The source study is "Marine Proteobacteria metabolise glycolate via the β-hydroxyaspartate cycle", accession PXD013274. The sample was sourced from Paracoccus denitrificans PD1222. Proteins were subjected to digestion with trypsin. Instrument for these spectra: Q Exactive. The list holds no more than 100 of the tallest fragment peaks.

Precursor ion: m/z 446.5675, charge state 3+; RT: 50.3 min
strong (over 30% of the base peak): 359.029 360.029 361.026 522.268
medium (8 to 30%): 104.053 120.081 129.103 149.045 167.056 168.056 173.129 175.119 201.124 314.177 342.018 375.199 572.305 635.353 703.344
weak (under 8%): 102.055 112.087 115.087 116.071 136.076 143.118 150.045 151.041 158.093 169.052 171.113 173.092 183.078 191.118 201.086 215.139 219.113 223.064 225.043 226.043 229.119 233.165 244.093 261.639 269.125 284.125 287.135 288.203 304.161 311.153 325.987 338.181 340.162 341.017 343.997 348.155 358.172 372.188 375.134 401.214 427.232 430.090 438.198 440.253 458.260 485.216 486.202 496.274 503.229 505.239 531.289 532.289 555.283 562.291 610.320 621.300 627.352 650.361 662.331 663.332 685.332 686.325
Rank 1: SLKENMLFAER (prob. 0.99)
Chemical formula: C58H96N16O18S
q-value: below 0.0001
Organism: Paracoccus denitrificans
Ion assignments:
* 102.055 = imm(E)
* 104.053 = imm(M)
* 112.087 = imm(R-NH3)
* 120.081 = imm(F)
* 158.093 = y1-NH3
* 173.129 = a2
* 175.119 = y1
* 201.124 = b2
* 261.639 = y4^2
* 287.135 = y2-NH3
* 304.161 = y2
* 348.155 = int FAE
* 358.172 = y3-NH3
* 372.188 = int KEN
* 375.134 = int ENM
* 375.199 = y3
* 440.253 = b4-H2O
* 458.260 = b4
* 503.229 = int KENM
* 505.239 = y8^2
* 522.268 = y4
* 555.283 = b5-NH3
* 572.305 = b5
* 635.353 = y5
* 685.332 = b6-H2O
* 686.325 = b6-NH3
* 703.344 = b6